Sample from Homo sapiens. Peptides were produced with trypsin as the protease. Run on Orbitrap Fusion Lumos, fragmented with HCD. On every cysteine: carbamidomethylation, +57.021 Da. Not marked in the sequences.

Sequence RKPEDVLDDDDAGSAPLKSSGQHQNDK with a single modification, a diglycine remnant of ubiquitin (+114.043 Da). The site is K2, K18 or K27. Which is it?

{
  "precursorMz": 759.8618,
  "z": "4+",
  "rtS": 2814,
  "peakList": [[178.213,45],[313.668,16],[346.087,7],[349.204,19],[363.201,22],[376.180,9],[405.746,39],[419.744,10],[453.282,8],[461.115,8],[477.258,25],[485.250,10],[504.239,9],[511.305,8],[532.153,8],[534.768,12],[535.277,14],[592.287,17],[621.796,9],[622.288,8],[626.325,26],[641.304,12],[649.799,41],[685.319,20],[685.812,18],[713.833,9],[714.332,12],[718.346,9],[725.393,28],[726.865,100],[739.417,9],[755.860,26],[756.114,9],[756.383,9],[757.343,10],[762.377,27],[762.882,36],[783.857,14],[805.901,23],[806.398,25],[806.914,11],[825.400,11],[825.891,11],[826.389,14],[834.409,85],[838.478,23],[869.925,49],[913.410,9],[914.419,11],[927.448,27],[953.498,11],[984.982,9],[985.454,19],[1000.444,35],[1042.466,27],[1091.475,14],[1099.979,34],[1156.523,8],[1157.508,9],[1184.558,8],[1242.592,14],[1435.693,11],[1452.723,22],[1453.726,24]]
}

The modification is placed on K18, which gives RKPEDVLDDDDAGSAPLK[GG]SSGQHQNDK. Checked against y5 at 641.304, y7 at 826.389 and y9 at 1000.444: K18 fits, no fit for K27. Supporting ion data: y12++ at 726.865, y15++ at 834.409 and y16++ at 869.925. Fit: K18, not K2.

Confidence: very strong, 99%
Assignments: 726.865 y12++, 834.409 y15++, 869.925 y16++, 649.799 b11++, 762.882 y13++ iso1, 1000.444 y9, 1099.979 y20++, 725.393 b6, 762.377 y13++, 927.448 y17++, 1042.466 y19++, 626.325 b5, 477.258 b8++, 806.398 y14++ iso1, 1453.726 y12 iso1, 838.478 b7, 805.901 y14++, 363.201 b6++, 1452.723 y12, 685.319 b12++, 592.287 b10++, 313.668 b5++, 1091.475 y20-NH3++, 826.389 y7, 783.857 b15-H2O++, 1242.592 y10, 714.332 b13++ iso1, 641.304 y5, 534.768 b9++, 825.891 y15-NH3++, 1435.693 y12-NH3, 825.400 y15-H2O++, 953.498 b8, 757.343 b14++, 419.744 b7++, 913.410 y8, 504.239 y4, 718.346 y12-NH3++, 621.796 y10++, 376.180 y3, 713.833 b13++, 453.282 int PLK[GG], 511.305 b4, 461.115 int DDDD, 1156.523 y21++, 346.087 int DDD